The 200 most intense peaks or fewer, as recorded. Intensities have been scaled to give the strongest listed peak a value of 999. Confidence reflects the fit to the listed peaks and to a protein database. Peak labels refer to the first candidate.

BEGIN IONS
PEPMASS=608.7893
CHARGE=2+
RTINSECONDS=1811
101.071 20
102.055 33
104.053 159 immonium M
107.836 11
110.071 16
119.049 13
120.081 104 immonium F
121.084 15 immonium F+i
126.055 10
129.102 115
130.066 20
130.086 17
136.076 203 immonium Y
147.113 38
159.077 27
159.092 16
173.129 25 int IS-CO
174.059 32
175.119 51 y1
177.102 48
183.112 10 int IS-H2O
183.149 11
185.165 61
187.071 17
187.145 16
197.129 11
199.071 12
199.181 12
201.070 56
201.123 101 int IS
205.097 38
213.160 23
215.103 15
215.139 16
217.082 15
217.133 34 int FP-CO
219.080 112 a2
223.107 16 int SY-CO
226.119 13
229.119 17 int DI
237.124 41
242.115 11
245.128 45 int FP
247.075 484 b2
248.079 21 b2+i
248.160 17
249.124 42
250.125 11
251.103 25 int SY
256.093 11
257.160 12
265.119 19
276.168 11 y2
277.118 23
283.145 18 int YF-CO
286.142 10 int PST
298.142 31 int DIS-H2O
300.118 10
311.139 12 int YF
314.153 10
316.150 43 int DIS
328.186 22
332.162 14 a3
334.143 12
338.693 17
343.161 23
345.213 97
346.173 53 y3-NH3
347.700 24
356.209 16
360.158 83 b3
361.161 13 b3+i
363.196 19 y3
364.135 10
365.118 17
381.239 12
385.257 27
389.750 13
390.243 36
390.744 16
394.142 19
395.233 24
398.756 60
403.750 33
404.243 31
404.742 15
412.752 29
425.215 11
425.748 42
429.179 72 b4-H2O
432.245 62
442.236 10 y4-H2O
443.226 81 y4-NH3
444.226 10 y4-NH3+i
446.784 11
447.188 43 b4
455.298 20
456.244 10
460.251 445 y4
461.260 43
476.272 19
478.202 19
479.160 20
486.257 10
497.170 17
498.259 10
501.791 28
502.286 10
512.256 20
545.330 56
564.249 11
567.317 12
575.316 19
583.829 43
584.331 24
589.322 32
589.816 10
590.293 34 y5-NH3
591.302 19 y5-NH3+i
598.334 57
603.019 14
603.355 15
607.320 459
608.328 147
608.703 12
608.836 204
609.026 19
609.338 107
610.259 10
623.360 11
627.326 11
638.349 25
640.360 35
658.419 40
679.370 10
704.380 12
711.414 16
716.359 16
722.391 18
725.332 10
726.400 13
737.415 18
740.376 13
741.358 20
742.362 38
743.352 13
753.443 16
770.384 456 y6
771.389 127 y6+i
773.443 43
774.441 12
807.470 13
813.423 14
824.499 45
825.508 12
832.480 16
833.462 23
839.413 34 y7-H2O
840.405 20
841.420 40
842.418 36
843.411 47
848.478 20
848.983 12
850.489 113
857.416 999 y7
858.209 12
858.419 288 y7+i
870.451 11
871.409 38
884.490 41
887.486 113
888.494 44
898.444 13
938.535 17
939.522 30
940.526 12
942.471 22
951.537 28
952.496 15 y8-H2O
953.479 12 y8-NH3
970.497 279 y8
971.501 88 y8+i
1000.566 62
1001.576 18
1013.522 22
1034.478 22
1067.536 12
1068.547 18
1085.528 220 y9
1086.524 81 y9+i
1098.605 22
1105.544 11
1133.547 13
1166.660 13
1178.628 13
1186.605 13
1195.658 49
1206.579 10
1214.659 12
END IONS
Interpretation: MDISYFPSTR
Estimated confidence: 0.99
Next best: none in contention
Molecular formula: C54H81N13O17S | Monoisotopic mass: 1215.5594 Da | Precursor mass error: +3.8 ppm | Bonds covered: 8 of 9 | Species: Cellulophaga lytica | Measured neutral mass: 1215.564 Da | Stretches of unproven order: Y5-F6
Looks chimeric with: KGAKPQTLINDILSPTK [z=3] - y1 147.113, y2 248.160, b3 257.160, y3 345.213, b4 385.257, y4 432.245, y5 545.330, b7 711.414, y7 773.443, b8 824.499, y8 887.486, y9 1000.566, b11 1166.660

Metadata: The study's record names Cellulophaga lytica and Pseudosulfitobacter pseudonitzschiae. Sample conditions: material: cells from agar colonies; medium: RMAR agar (1.2% agar). Proteolysis: trypsin. Data were collected with HCD fragmentation on Orbitrap Exploris 480.